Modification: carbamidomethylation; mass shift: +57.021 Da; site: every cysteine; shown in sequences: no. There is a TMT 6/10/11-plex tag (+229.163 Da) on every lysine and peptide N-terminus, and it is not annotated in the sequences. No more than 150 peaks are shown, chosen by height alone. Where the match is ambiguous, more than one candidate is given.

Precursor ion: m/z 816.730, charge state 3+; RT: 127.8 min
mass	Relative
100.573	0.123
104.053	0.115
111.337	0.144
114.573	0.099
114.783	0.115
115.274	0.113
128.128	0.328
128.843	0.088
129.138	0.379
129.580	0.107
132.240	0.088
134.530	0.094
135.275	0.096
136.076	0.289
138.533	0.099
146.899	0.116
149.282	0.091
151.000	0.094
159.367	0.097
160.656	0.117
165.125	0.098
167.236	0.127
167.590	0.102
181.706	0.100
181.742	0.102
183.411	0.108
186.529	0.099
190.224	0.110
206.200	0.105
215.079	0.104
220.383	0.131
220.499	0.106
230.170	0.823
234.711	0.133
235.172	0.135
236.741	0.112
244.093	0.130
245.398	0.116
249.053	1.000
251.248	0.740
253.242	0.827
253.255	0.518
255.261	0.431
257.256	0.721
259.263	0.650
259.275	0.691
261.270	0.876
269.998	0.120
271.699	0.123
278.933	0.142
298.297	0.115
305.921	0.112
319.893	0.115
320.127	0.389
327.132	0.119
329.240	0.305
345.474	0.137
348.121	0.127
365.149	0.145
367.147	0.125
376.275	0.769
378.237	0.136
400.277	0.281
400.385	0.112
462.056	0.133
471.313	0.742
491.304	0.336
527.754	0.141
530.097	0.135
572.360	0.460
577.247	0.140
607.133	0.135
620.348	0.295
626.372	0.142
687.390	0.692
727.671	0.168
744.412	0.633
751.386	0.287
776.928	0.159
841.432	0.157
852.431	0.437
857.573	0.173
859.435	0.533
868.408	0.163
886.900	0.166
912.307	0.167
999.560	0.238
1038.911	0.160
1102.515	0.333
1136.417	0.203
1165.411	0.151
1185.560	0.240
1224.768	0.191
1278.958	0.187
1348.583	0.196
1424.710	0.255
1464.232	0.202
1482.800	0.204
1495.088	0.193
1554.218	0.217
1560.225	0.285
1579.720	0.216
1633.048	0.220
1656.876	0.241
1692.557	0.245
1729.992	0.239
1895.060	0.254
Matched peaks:
- 104.05: M immonium
- 128.13: reporter
- 129.14: reporter
- 136.08: Y immonium
- 230.17: cleaved tag
- 329.24: b1
- 376.28: y1
- 400.28: b2
- 471.31: b3
- 491.30: y2
- 572.36: b4
- 620.35: y3
- 687.39: b5
- 744.41: b6
- 751.39: y4
- 841.43: b7-H2O
- 852.43: y5
- 859.44: b7
- 1102.52: b9
- 1185.56: b10-H2O
- 1579.72: b13-NH3
Best match: VAATDGDQDTVMYTMEDK (confidence 0.99)
Modifications: only the fixed ones | Intensity explained: 33% | Bond coverage: 13 of 17 | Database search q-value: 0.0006 | Protein match: Protocadherin Fat 4 (MGAL_10B050667, A0A8B6C553) | Residues: 693-710 | Taxon: Mytilus galloprovincialis | Order taken from the database: Q8-D9, T10-Y13

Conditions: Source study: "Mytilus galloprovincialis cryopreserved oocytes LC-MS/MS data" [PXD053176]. Organism: Mytilus galloprovincialis. Sample conditions: material: oocytes; multiplexed conditions: seawater control, DMSO 1.5 M, ethylene glycol 1.5 M, each cryoprotectant with flash freezing or monitored slow freezing; fraction: 2. Protease for the digest: trypsin. Measured on LTQ Orbitrap Elite.